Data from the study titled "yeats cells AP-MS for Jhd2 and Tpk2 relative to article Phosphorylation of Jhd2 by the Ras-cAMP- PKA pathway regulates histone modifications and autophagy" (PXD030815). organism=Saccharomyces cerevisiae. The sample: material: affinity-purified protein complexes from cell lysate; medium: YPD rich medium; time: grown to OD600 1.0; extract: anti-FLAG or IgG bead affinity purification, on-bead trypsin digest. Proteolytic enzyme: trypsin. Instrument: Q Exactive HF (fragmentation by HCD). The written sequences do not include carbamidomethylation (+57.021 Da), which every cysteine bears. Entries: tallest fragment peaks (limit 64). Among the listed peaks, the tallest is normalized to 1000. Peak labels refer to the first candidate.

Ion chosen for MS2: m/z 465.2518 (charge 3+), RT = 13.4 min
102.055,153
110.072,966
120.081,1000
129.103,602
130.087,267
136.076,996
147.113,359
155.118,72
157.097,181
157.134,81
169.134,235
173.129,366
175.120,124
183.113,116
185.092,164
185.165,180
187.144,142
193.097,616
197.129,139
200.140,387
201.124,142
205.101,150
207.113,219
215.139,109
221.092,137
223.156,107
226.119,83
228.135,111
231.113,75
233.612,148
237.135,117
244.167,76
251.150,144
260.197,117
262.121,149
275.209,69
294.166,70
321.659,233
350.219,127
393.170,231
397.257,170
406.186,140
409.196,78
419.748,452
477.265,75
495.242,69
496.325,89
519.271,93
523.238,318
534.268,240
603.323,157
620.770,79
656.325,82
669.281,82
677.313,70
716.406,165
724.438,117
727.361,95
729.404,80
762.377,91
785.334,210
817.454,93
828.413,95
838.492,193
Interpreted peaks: 110.072 imm H, 120.081 imm F, 129.103 y1-H2O, 130.087 y1-NH3, 147.113 y1, 205.101 b3^2+, 233.612 b4^2+, 260.197 y2, 262.121 b5^2+, 294.166 b2, 350.219 internal LVH, 393.170 b7^2+, 397.257 y3, 409.196 b3, 495.242 a5, 496.325 y4, 523.238 b5, 724.438 y6, 785.334 b7
Top candidate: RHDGGFDLVHIK (strong, 90%)
Elemental formula: C62H96N20O17
Mass error: +5.3 ppm
Explained intensity: 40%
Backbone bonds with an ion: 10 of 11
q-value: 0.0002
Protein: Small ribosomal subunit protein eS4B (RPS4B, P0CX36)
Position in protein: 200-211
Organism: Saccharomyces cerevisiae
Precursor neutral mass: 1392.734 Da
Cleavage: one end was not made by the enzyme
Residues the ladder does not order: R1-H2